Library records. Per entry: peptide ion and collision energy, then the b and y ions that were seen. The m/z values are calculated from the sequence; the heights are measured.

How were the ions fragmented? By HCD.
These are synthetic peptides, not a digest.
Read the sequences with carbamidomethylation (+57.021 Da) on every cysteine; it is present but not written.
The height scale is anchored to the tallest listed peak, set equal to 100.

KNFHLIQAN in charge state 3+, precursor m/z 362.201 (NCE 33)
[133.0608, 100%] y1
[204.0979, 6%] y2
[243.1452, 5%] b2
[264.1399, 26%] b4^2
[320.6819, 48%] b5^2
[377.2239, 40%] b6^2
[390.2136, 5%] b3
[441.2532, 17%] b7^2
[476.7718, 1%] b8^2
[527.2725, 99%] b4
[640.3566, 63%] b5
[753.4406, 25%] b6
[881.4992, 1%] b7

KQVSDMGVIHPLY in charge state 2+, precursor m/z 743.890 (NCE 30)
[182.0812, 7%] y1
[257.1608, 15%] b2
[295.1652, 15%] y2
[356.2292, 19%] b3
[392.2180, 100%] y3
[423.2129, 1%] b8^2
[443.2613, 4%] b4
[529.2769, 28%] y4
[548.2844, 37%] b10^2
[558.2882, 12%] b5
[596.8108, 14%] b11^2
[642.3610, 7%] y5
[653.3528, 23%] b12^2
[689.3287, 7%] b6
[741.4294, 2%] y6
[746.3502, 4%] b7
[798.4509, 12%] y7
[845.4186, 21%] b8
[929.4913, 11%] y8
[958.5026, 35%] b9
[1044.5183, 7%] y9
[1095.5615, 65%] b10
[1131.5503, 26%] y10
[1230.6188, 27%] y11
[1358.6772, 7%] y12

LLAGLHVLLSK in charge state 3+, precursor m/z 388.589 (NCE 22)
[147.1128, 3%] y1
[227.1754, 9%] b2
[234.1448, 4%] y2
[347.2289, 2%] y3
[348.7238, 7%] y6^2
[405.2658, 3%] y7^2
[433.7766, 10%] y8^2
[469.2951, 100%] y9^2
[525.8372, 32%] y10^2
[559.3813, 4%] y5
[696.4403, 5%] y6
[704.4454, 3%] b7
[866.5458, 2%] y8

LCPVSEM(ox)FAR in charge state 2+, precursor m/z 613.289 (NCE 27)
[274.1220, 38%] b2
[476.7315, 65%] y8^2
[540.2599, 2%] y4
[556.7468, 12%] y9^2
[669.3025, 3%] y5
[756.3345, 19%] y6
[855.4029, 4%] y7
[952.4557, 100%] y8

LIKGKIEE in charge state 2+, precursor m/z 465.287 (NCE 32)
[148.0604, 8%] y1
[227.1754, 10%] b2
[277.1030, 2%] y2
[352.2029, 18%] y6^2
[390.1871, 2%] y3
[391.7604, 3%] b7^2
[408.7449, 12%] y7^2
[540.3868, 4%] b5
[575.3035, 31%] y5
[653.4709, 2%] b6
[703.3985, 100%] y6
[782.5134, 2%] b7
[816.4825, 14%] y7

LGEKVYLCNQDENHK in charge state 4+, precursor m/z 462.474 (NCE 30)
[147.1128, 25%] y1
[171.1128, 21%] b2
[284.1717, 27%] y2
[300.1554, 3%] b3
[321.6457, 8%] y5^2
[345.6947, 9%] b6^2
[385.6750, 12%] y6^2
[398.2146, 31%] y3
[428.2504, 15%] b4
[442.6965, 11%] y7^2
[516.5806, 11%] y12^3
[522.7118, 63%] y8^2
[539.2735, 3%] b9^2
[567.5947, 7%] b14^3
[578.6019, 43%] y14^3
[579.2538, 57%] y9^2
[642.2842, 89%] y5
[660.7855, 44%] y10^2
[690.3821, 100%] b6
[710.3197, 22%] y11^2
[770.3428, 26%] y6
[774.3672, 21%] y12^2
[803.4662, 15%] b7
[884.3857, 46%] y7
[1044.4164, 24%] y8

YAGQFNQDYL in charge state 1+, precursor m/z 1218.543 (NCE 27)
[235.1077, 25%] b2
[420.1878, 40%] b4
[567.2562, 43%] b5
[652.2937, 18%] y5
[681.2991, 57%] b6
[809.3577, 46%] b7
[924.3846, 100%] b8
[984.4421, 21%] y8
[1087.4480, 41%] b9

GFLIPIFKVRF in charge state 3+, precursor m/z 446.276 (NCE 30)
[166.0863, 2%] y1
[205.0972, 19%] b2
[275.1790, 1%] y4^2
[318.1812, 17%] b3
[348.7132, 3%] y5^2
[405.2552, 3%] y6^2
[421.2558, 5%] y3
[431.2653, 3%] b4
[453.7816, 100%] y7^2
[510.3237, 13%] y8^2
[528.3181, 2%] b5
[549.3508, 20%] y4
[566.8657, 1%] y9^2
[696.4191, 28%] y5
[809.5032, 7%] y6
[906.5560, 56%] y7
[1019.6401, 2%] y8

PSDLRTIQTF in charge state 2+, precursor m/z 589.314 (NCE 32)
[166.0863, 87%] y1
[185.0921, 27%] b2
[267.1339, 64%] y2
[285.1557, 3%] b5^2
[300.1190, 21%] b3
[335.6796, 13%] b6^2
[392.2216, 18%] b7^2
[395.1925, 5%] y3
[456.2509, 66%] b8^2
[506.7747, 17%] b9^2
[569.3042, 15%] b5
[670.3519, 25%] b6
[765.4254, 25%] y6
[783.4359, 69%] b7
[878.5094, 53%] y7
[911.4945, 100%] b8
[993.5364, 49%] y8
[1012.5422, 21%] b9
[1080.5684, 98%] y9

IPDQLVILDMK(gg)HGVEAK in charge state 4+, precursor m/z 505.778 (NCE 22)
[147.1128, 3%] y1
[211.1441, 2%] b2
[218.1499, 7%] y2
[376.8537, 2%] y9^3
[414.5484, 16%] y10^3
[441.7432, 2%] y7^2
[452.2431, 18%] y11^3
[454.2296, 14%] b4
[485.2659, 3%] y12^3
[503.2824, 4%] y5
[507.2635, 10%] y8^2
[522.9606, 1%] y13^3
[564.7770, 55%] y9^2
[567.3137, 50%] b5
[601.6538, 4%] b15^3
[603.9891, 4%] y15^3
[621.3190, 95%] y10^2
[636.3400, 66%] y16^3
[640.3413, 4%] y6
[666.3821, 48%] b6
[677.8610, 100%] y11^2
[727.3952, 12%] y12^2
[779.4662, 20%] b7
[783.9373, 2%] y13^2
[847.9666, 2%] y14^2
[882.4792, 1%] y7

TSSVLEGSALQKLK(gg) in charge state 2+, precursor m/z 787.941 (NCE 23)
[261.1557, 100%] y1
[374.2398, 29%] y2
[375.1874, 18%] b4
[488.2715, 22%] b5
[502.3347, 34%] y3
[617.3141, 27%] b6
[630.3933, 23%] y4
[693.9012, 17%] y12^2
[743.4774, 18%] y5
[814.5145, 23%] y6
[901.5466, 16%] y7
[945.4888, 19%] b10
[958.5680, 87%] y8
[1073.5474, 23%] b11
[1087.6106, 60%] y9
[1200.6947, 38%] y10
[1201.6423, 22%] b12
[1314.7263, 42%] b13

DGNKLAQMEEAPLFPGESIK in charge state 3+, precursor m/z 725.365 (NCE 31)
[147.1128, 6%] y1
[260.1969, 1%] y2
[300.1610, 3%] b6^2
[315.6765, 10%] y6^2
[347.2289, 4%] y3
[364.1903, 2%] b7^2
[389.2107, 4%] y7^2
[415.1936, 17%] b4
[494.2791, 52%] y9^2
[528.2776, 14%] b5
[529.7977, 6%] y10^2
[533.2930, 4%] y5
[558.7531, 8%] b10^2
[594.2717, 4%] b11^2
[599.3148, 15%] b6
[630.3457, 100%] y6
[642.7981, 2%] b12^2
[727.3734, 18%] b7
[777.4141, 57%] y7
[858.4138, 10%] b8
[890.4982, 16%] y8
[987.5510, 94%] y9
[1058.5880, 11%] y10
[1116.4990, 8%] b10
[1187.5361, 17%] b11

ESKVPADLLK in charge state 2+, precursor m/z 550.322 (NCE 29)
[147.1128, 12%] y1
[217.0819, 1%] b2
[260.1969, 6%] y2
[328.7025, 1%] y6^2
[345.1768, 5%] b3
[373.2809, 6%] y3
[442.2842, 6%] y8^2
[444.2453, 15%] b4
[485.8002, 5%] y9^2
[488.3079, 2%] y4
[559.3450, 2%] y5
[656.3978, 100%] y6
[727.3621, 3%] b7
[755.4662, 20%] y7
[840.4462, 4%] b8
[883.5612, 3%] y8
[953.5302, 1%] b9